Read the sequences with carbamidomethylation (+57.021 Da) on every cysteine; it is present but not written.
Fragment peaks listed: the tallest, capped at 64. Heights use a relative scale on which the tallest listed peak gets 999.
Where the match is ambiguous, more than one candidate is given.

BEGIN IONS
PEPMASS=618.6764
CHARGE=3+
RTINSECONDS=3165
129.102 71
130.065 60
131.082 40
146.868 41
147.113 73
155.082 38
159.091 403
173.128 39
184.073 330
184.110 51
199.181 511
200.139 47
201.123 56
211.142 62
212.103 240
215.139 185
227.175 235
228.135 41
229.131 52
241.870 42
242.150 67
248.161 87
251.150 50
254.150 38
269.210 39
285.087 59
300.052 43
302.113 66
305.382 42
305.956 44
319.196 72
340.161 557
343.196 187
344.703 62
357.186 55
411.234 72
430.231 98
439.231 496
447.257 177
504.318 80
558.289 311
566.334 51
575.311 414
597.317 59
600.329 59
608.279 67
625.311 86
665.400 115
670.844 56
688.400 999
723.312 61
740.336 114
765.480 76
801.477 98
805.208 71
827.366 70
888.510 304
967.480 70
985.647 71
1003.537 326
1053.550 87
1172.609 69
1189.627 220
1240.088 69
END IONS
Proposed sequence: LLPNQVWDSIIQQATK
Conf.: very high
Close rivals: -
PTMs: none
Elemental formula: C84H136N22O25
Calculated mass: 1853.0047 Da
Bond coverage: 12 of 15
Source protein: Exportin-1 (XPO1, O14980)
Organism: Homo sapiens
Residues whose order the peaks leave open: P3-Q5
Explained peaks: 688.400 y6; 340.161 int PNQ; 199.181 a2; 439.231 int PNQV; 575.311 y5; 159.091 W immonium; 1003.537 y9; 558.289 y5-NH3; 888.510 y8; 212.103 int PN; 227.175 b2; 1189.627 y10; 447.257 y4; 665.400 b6; 740.336 int PNQVWD; 430.231 y4-NH3; 801.477 y7; 1053.550 b9; 248.161 y2; 625.311 int PNQVW; 147.113 y1; 319.196 y3; 129.102 y1-H2O; 1172.609 y10-NH3; 242.150 int IQ; 302.113 int WD; 211.142 int LP; 344.703 y6²⁺; 201.123 int SI; 184.110 int PN-CO; 566.334 b5; 200.139 int QV-CO; 228.135 int QV; 173.128 int SI-CO

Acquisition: Sample origin: Homo sapiens. The sample: run type: fraction series; strain: Hep3B; material: cells; health: hepatocellular carcinoma; method: Q Exactive, data-dependent LC-MS/MS; fraction: fraction 20. Tandem mass spectra were obtained by HCD.